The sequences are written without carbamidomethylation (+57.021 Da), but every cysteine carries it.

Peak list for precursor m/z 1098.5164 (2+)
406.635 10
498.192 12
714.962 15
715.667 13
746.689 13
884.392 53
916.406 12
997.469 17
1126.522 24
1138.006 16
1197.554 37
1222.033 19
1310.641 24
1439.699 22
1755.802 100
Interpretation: NVGGLSNDELAEIFTEW[Dioxidation]NR
Confidence: 0.35
Observed mass: 2195.018 Da
Matched peaks: 884.392 y6; 997.469 y7; 1126.522 y8; 1197.554 y9; 1310.641 y10; 1439.699 y11; 1755.802 y14

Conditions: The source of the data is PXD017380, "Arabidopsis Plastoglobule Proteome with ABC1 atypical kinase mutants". Species sampled: Arabidopsis thaliana. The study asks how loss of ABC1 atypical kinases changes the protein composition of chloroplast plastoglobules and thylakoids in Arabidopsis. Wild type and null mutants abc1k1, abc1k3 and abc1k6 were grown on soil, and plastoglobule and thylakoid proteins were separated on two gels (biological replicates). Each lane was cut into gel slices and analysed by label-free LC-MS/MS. Sample details: strain: Col-0; time: 2.5 weeks growth; medium: soil, 16 hour photoperiod. Proteolysis was carried out with trypsin. Data acquired on Q Exactive.